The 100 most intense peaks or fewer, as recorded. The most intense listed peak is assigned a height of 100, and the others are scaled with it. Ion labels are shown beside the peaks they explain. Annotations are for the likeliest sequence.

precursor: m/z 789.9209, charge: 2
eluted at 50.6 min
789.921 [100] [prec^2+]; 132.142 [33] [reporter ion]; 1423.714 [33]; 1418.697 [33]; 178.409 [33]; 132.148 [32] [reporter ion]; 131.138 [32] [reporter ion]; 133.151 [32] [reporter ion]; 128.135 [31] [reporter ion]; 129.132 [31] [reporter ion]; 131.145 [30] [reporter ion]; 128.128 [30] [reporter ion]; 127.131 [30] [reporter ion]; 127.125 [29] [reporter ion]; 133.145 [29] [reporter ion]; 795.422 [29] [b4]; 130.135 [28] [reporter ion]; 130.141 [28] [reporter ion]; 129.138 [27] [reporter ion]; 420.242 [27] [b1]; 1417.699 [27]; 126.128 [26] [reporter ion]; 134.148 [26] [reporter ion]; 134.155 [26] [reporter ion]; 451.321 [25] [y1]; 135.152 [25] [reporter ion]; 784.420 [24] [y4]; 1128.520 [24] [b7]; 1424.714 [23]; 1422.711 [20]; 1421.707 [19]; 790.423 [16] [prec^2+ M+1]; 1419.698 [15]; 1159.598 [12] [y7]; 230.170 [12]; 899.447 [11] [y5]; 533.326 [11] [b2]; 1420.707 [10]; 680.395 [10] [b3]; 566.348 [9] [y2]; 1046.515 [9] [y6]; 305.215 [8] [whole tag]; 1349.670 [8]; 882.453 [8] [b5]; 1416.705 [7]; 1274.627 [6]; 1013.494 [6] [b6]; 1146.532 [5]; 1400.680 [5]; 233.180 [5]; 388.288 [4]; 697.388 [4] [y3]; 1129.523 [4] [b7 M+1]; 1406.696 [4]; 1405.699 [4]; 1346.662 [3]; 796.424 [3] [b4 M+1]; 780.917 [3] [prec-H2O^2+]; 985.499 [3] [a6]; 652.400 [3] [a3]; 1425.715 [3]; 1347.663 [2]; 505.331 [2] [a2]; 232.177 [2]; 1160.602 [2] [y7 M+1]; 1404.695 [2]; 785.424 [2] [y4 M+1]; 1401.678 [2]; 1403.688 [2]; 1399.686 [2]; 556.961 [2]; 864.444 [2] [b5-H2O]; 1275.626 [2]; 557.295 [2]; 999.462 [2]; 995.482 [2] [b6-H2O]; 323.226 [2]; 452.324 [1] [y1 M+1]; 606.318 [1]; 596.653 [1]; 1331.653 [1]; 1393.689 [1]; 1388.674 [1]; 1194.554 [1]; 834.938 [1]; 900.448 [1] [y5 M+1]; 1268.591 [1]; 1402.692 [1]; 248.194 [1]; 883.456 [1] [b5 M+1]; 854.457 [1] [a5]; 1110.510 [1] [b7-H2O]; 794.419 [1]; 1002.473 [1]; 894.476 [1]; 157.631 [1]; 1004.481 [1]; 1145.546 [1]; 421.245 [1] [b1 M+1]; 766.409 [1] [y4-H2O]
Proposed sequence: [TMTpro]-DLFDSMDK[TMTpro]
Posterior probability: 99%
PTMs: a TMTpro tag on the N-terminus and a TMTpro tag on K8
Calculated monoisotopic mass: 1577.8256 Da
Precursor mass error: +1.0 ppm
Intensity explained: 74%
Bonds covered: 7 of 7
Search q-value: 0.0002
From protein: Ubiquitin carboxyl-terminal hydrolase 14 (USP14, P54578)
Location: 158-165
Organism: Homo sapiens

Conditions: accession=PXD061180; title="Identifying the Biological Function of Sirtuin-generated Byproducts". Source organism: Homo sapiens. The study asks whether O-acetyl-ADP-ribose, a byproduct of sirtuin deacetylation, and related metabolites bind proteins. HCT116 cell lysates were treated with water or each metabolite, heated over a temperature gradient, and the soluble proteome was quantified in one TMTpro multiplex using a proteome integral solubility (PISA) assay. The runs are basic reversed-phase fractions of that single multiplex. The sample: strain: HCT116; material: cell lysate; extract: soluble fraction after 48-58 °C heat gradient; multiplexed treatments: water control, O-acetyl-ADP-ribose, ADP-ribose, nicotinamide, NAD, AMP (1 mM each). Proteins were proteolysed with trypsin. Instrument = Orbitrap Fusion Lumos; fragmentation = HCD.